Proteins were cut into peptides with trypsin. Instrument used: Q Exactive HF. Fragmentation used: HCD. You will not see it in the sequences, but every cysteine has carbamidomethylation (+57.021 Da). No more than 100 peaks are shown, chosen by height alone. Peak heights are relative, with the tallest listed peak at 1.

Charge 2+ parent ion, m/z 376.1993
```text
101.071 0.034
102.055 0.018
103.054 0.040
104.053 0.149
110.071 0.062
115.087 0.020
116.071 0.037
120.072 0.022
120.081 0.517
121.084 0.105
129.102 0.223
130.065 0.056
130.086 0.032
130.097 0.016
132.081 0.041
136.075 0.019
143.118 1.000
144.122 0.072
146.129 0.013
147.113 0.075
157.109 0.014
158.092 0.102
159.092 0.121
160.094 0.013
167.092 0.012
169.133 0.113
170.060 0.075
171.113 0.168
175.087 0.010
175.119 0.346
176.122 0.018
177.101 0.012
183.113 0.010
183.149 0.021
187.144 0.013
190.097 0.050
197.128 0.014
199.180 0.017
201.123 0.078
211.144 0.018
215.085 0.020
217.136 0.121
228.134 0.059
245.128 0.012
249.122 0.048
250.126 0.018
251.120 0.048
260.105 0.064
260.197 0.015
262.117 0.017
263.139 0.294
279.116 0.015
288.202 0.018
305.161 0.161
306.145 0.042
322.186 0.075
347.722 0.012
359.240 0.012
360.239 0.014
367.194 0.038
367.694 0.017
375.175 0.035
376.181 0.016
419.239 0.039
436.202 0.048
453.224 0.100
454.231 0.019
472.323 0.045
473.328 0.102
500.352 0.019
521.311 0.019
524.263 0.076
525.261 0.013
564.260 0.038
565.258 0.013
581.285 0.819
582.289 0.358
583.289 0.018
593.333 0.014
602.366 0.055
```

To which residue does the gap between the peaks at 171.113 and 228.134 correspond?
The distance between the peaks is 57.021, which fits the residue mass of glycine (G), 57.021.

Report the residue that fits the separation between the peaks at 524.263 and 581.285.
With a residue mass of 57.021, glycine (G) matches the gap of 57.022.

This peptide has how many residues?
Number of residues: 7.

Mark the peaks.
m/z 175.119: y1 +R
m/z 322.186: y2 +F
m/z 453.224: y3 +M
m/z 524.263: y4 +A
m/z 581.285: y5 +G
m/z 171.113: b2 +GL
m/z 228.134: b3 +G
m/z 157.109: y1-H2O
m/z 158.092: y1-NH3
m/z 305.161: y2-NH3
m/z 436.202: y3-NH3
m/z 564.260: y5-NH3
m/z 143.118: a2
m/z 367.194: precursor-H2O²⁺
m/z 251.120: int(MF-CO)
m/z 260.105: int(GAM)
m/z 279.116: int(MF)
m/z 104.053: imm. M
m/z 120.081: imm. F
m/z 121.084: imm. F iso1
m/z 144.122: a2 iso1
m/z 176.122: y1 iso1
m/z 367.694: precursor-H2O²⁺ iso1
m/z 454.231: y3 iso1
m/z 565.258: y5-NH3 iso1
m/z 582.289: y5 iso1
m/z 583.289: y5 iso2

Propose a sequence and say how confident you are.
GLGAMFR (98%)